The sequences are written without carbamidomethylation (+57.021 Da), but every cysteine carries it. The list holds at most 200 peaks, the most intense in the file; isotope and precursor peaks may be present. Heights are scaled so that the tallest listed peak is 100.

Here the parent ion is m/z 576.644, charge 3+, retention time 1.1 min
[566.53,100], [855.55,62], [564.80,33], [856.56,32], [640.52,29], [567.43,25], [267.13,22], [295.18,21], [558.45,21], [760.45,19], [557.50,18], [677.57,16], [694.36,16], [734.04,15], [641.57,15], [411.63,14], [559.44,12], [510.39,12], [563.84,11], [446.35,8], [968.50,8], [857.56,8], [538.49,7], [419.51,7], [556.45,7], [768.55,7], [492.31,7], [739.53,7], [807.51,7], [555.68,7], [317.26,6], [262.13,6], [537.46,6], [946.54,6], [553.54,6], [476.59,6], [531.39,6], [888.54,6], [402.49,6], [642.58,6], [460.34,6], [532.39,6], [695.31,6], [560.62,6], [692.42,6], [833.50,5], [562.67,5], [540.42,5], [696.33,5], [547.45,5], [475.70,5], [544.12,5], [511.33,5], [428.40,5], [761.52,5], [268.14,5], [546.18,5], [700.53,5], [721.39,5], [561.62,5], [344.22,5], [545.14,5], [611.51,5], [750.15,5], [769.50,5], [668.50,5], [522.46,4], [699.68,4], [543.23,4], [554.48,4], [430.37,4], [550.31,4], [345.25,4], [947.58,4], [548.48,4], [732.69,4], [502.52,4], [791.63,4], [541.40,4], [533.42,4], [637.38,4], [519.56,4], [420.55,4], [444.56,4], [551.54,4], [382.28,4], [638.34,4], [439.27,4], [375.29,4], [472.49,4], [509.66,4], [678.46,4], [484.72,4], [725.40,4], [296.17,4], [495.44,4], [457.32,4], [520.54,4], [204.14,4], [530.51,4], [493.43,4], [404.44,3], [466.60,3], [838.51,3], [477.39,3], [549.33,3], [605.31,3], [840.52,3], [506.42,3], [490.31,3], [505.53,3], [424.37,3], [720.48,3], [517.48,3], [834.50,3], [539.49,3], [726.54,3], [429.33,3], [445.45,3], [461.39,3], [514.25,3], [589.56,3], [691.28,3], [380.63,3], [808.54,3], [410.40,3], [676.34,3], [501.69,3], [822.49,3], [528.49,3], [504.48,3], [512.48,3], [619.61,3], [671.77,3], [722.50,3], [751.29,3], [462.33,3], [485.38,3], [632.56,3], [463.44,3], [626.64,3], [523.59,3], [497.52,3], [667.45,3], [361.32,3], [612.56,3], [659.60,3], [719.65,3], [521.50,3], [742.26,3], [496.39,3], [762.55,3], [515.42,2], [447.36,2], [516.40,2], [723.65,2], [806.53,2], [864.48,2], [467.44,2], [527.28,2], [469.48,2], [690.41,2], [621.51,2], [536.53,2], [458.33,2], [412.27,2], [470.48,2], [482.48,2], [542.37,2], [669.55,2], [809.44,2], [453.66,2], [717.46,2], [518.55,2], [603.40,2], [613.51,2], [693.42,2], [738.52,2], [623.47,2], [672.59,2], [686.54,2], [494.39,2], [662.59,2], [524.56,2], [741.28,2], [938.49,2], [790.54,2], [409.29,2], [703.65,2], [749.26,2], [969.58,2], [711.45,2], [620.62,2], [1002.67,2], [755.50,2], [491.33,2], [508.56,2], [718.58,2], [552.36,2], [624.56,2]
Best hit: LPGGVITTTQWQAIDK (highly likely)
Modifications: none
Explained intensity: 7%
Observed mass: 1726.910 Da
Order not fixed by the main ion series: L1-T9, W11-Q12, D15-K16
Annotation: [(446.35, "y4"), (447.36, "y4 isotope"), (677.57, "b13++"), (734.04, "b14++"), (760.45, "y6"), (761.52, "y6 isotope"), (840.52, "b9"), (968.50, "b10"), (969.58, "b10 isotope")]

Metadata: Proteolysis was carried out with trypsin. Source instrument: LTQ Orbitrap Velos. MS2 resolution: low (0.5 m/z tolerance).